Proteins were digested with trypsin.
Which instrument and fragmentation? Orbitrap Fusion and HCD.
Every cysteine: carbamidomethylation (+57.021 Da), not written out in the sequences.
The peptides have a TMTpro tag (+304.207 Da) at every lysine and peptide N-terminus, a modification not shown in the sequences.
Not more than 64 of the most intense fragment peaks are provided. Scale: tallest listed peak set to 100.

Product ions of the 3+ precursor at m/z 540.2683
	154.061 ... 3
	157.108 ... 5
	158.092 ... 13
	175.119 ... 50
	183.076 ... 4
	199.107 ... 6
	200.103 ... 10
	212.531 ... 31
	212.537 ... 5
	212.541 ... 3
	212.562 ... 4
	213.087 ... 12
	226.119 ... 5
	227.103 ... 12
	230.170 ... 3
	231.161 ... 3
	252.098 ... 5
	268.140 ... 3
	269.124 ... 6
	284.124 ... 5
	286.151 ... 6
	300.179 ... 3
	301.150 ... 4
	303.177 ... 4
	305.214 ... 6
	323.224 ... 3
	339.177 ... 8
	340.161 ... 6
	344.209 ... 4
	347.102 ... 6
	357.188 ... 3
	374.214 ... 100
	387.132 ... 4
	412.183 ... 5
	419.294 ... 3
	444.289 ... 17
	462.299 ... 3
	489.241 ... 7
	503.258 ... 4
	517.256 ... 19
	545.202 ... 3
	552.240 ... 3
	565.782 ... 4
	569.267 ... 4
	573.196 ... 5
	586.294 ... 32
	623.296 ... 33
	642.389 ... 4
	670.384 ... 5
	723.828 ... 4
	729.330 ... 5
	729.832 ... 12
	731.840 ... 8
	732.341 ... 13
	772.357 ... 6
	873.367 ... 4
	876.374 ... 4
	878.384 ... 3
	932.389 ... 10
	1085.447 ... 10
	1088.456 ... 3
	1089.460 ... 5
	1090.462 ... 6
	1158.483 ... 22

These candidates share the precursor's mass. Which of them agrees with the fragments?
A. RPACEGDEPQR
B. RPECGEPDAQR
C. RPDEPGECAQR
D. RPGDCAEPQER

RPECGEPDAQR (B).

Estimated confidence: 0.99
Ion assignments:
  374.214 y3
  175.119 y1
  623.296 b8²⁺
  586.294 y5
  1158.483 y10
  517.256 b6²⁺
  158.092 y1-NH3
  213.087 PD internal
  227.103 PE internal
  932.389 y8
  200.103 AQ internal
  489.241 y4
  772.357 y7
  305.214 tag ion
  347.102 ECG internal
  286.151 y2-NH3
  199.107 PE-CO internal
  157.108 y1-H2O
  573.196 PECGE internal
  670.384 b3-NH3
  284.124 GEP internal
  412.183 PDAQ internal
  569.267 y5-NH3
  387.132 PEC internal
  344.209 b3²⁺
  303.177 y2
  565.782 b7²⁺
  357.188 y3-NH3
  231.161 b1²⁺